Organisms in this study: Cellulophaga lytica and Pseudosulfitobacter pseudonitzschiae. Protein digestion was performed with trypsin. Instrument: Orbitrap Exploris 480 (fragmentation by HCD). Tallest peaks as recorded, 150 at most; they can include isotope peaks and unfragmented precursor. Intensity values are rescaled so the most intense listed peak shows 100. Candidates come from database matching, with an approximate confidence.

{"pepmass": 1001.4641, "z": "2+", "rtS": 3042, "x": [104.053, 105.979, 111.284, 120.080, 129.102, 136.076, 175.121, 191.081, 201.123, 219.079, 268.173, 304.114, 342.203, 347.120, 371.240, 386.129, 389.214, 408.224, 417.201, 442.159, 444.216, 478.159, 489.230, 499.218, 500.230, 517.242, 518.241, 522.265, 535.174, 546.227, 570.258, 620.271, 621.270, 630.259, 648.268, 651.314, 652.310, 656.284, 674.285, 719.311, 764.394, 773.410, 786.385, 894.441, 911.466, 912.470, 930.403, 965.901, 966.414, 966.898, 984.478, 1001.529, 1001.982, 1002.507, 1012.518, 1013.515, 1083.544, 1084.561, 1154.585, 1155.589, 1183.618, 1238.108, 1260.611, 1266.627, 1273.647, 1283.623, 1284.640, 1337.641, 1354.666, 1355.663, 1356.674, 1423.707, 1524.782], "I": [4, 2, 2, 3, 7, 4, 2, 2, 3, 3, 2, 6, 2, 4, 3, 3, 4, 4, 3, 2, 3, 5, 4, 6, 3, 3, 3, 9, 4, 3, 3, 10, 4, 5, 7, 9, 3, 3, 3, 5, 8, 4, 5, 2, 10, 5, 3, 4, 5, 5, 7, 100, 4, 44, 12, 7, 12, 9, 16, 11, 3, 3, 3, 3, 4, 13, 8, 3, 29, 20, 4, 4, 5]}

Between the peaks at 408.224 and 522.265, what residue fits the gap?
Peak-to-peak difference 114.041; matches asparagine (N), residue mass 114.043.

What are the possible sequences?
MSGSDGIAEAATFIENNFK [0.99]

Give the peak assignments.
104.053 (immonium M), 120.080 (immonium F), 129.102 (y(1)-18), 219.079 (b(2)), 347.120 (SGSD internal), 408.224 (y(3)), 478.159 (b(5)), 522.265 (y(4)), 535.174 (b(6)), 620.271 (a(7)), 621.270 (a(7) 13C), 630.259 (b(7)-18), 648.268 (b(7)), 651.314 (y(5)), 719.311 (b(8)), 764.394 (y(6)), 894.441 (y(7)-17), 911.466 (y(7)), 912.470 (y(7) 13C), 1012.518 (y(8)), 1013.515 (y(8) 13C), 1083.544 (y(9)), 1154.585 (y(10)), 1155.589 (y(10) 13C), 1283.623 (y(11)), 1337.641 (y(12)-17), 1354.666 (y(12)), 1355.663 (y(12) 13C), 1356.674 (y(12) 13C2), 1524.782 (y(14))

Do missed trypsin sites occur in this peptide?
The peptide contains none.